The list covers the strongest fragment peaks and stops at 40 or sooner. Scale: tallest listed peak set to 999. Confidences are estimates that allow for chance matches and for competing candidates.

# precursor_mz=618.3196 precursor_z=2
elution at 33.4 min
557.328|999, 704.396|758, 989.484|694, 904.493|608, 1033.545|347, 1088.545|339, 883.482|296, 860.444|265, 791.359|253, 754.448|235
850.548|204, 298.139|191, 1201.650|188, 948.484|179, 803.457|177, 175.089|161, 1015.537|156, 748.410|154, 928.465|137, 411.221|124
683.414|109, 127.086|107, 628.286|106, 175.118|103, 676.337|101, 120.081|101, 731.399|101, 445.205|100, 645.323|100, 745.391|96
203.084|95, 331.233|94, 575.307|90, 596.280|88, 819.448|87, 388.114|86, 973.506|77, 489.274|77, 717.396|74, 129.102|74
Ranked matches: {"AMETVFPEALK": "99%"}
Modified residues: none
Matched intensity: 41%
Bond coverage: 5 of 10
Observed mass: 1234.625 Da
Order not fixed by the main ion series: A1-M2, E3-T4, P7-E8, A9-K11
Matched peaks: 331.233: y3; 557.328: y5; 704.396: y6; 803.457: y7; 1033.545: y9; 203.084: b2; 129.102: y1-H2O; 1015.537: y9-H2O; 175.089: a2; 298.139: int PEA; 411.221: int PEAL; 445.205: int FPEA; 120.081: Imm-F
Another precursor seems to contribute: VFEEM[Oxidation]LVEEEIAKDR (3+), giving 175.118: y1; 489.274: y4; 731.399: y6; 860.444: y7; 989.484: y8

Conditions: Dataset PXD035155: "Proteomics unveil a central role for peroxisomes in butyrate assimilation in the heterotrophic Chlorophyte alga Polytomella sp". Organism: Polytomella sp. SAG 198.80. Total cell proteins stacked in 12% SDS-PAGE, in-gel trypsin digestion; nanoLC-MS/MS on Ultimate 3000 RSLCnano with C18 column (80 min gradient) and Q Exactive HF; label-free MS1 quantification. Sample details: strain: SAG 198.80; material: cells; medium: HBP medium with butyrate (1 gC/L); time: exponential growth phase. Digestion enzyme: trypsin. The instrument was Q Exactive HF.